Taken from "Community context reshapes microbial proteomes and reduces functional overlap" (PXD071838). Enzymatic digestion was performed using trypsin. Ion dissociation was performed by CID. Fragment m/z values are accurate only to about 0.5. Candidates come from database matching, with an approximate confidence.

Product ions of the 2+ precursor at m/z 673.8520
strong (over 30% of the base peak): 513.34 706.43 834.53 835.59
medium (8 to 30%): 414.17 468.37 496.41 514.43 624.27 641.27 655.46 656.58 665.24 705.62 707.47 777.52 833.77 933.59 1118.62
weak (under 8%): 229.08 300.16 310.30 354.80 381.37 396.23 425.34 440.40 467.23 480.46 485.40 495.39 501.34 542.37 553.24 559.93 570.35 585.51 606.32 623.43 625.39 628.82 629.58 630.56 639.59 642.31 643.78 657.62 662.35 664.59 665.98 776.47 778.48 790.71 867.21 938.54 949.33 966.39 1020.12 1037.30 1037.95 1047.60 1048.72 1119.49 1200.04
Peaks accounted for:
y8	834.53
y6	706.43
b5	513.34
y8 isotope	835.59
precursor-H2O++	665.24
b7-NH3 or y12++	624.27
y7	777.52
b5-NH3	496.41
y9	933.59
b7	641.27
y11	1118.62
y6 isotope	707.47
b4	414.17
b5 isotope	514.43
b6-NH3	553.24
y10	1047.60
y11++	559.93
b10	966.39
b4-H2O	396.23
y10 isotope	1048.72
b6	570.35
y11 isotope	1119.49
y2	310.30
y3	381.37
b5-H2O	495.39
b7-H2O	623.43
b2	229.08
a6	542.37
b7 isotope	642.31
a5	485.40
y7 isotope	778.48
y4	480.46
b3	300.16
a10	938.54
Match: VEANVGAPQ[+0.9840]VAYK - very likely
Mods: deamidation on Q9
Elemental formula: C60H95N15O20
Monoisotopic mass: 1345.6878 Da
Mass error: +1.2 ppm
Matched intensity: 71%
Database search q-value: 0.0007